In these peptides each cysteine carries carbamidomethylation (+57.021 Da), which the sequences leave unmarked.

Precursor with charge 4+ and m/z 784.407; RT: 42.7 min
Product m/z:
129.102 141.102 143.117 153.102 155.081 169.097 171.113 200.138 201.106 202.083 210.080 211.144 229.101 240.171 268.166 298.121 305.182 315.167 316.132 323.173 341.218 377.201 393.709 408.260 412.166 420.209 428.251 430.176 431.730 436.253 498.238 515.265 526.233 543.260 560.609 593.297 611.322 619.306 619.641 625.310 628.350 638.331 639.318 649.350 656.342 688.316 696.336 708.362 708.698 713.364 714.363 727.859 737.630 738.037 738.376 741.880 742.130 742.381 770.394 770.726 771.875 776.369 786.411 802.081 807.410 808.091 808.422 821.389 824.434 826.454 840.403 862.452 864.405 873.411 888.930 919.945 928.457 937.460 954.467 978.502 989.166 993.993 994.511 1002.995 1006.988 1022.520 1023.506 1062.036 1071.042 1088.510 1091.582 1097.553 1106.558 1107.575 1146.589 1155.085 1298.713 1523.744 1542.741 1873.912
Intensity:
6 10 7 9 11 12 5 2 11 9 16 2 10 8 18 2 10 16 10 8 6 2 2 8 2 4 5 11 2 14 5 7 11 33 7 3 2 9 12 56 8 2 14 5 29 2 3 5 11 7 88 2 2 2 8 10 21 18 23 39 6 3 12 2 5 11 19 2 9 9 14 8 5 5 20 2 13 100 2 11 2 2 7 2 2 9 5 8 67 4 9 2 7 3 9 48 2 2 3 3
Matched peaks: [(305.182, "y3"), (420.209, "y4"), (649.350, "y6"), (786.411, "y7"), (393.709, "y7^2"), (1542.741, "y14"), (771.875, "y14^2"), (840.403, "y15^2"), (560.609, "y15^3"), (888.930, "y16^2"), (1873.912, "y17"), (937.460, "y17^2"), (625.310, "y17^3"), (993.993, "y18^2"), (1022.520, "y19^2"), (1071.042, "y20^2"), (714.363, "y20^3"), (1106.558, "y21^2"), (738.037, "y21^3"), (1155.085, "y22^2"), (770.394, "y22^3"), (808.091, "y23^3"), (741.880, "y28^4"), (171.113, "b2"), (268.166, "b3"), (713.364, "b7"), (826.454, "b8"), (1091.582, "b11"), (129.102, "y1-H2O"), (928.457, "y17-H2O^2"), (1062.036, "y20-H2O^2"), (1097.553, "y21-H2O^2"), (153.102, "b2-H2O"), (696.336, "b7-NH3"), (143.117, "a2"), (240.171, "a3"), (141.102, "int(AP-CO)"), (155.081, "int(PG)"), (169.097, "int(AP)"), (200.138, "int(AK)"), (201.106, "int(PM-CO)"), (202.083, "int(SN)"), (211.144, "int(LP)"), (229.101, "int(PM)"), (298.121, "int(PMS-H2O)"), (315.167, "int(SNL)"), (316.132, "int(PMS)"), (323.173, "int(PAPG)"), (341.218, "int(NLL)"), (428.251, "int(SNLL)"), (430.176, "int(PMSN)"), (436.253, "int(PAPGL)"), (543.260, "int(PMSNL)"), (656.342, "int(PMSNLL)"), (742.130, "y28^4 iso1"), (742.381, "y28^4 iso2"), (770.726, "y22^3 iso1"), (808.422, "y23^3 iso1")]
Top hit: VAPMSNLLPAPGLPPHGQQAKEDHTKDASK
Assignment confidence: 99%
Modified residues: none
Chemical formula: C136H220N40O43S
Explained intensity: 80%
Bond coverage: 16 of 29
Source protein: AT-rich interactive domain-containing protein 3B (ARID3B, Q8IVW6)
Protein positions: 134-163
Protein's organism: Homo sapiens
Observed mass: 3133.599 Da
Stretches of unproven order: V1-A2, M4-L7, G17-D23, T25-K26, A28-K30

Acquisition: Sample from Homo sapiens. Enzymatic digestion was performed using trypsin. Fragment ions were generated by HCD.